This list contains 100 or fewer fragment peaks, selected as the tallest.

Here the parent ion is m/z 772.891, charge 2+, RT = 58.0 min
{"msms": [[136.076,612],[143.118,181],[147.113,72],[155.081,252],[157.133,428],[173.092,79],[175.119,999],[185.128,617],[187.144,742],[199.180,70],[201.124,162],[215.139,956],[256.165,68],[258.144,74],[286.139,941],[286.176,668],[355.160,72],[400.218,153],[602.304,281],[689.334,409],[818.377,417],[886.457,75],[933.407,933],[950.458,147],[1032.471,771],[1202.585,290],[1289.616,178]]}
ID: IAASGLVDESPGSWR
ID confidence: confident
Explained intensity: 55%
Bond coverage: 10 of 14
Residues the ladder does not order: I1-A2, P11-W14
Marked peaks: 175.119 = y1; 602.304 = y5; 689.334 = y6; 818.377 = y7; 933.407 = y8; 1032.471 = y9; 1202.585 = y11; 1289.616 = y12; 185.128 = b2; 256.165 = b3; 400.218 = b5; 157.133 = a2; 155.081 = internal-PG; 258.144 = internal-SGL

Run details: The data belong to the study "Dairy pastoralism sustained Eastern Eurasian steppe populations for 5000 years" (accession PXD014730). The proteins underwent trypsin digestion. Instrument of acquisition: Q Exactive.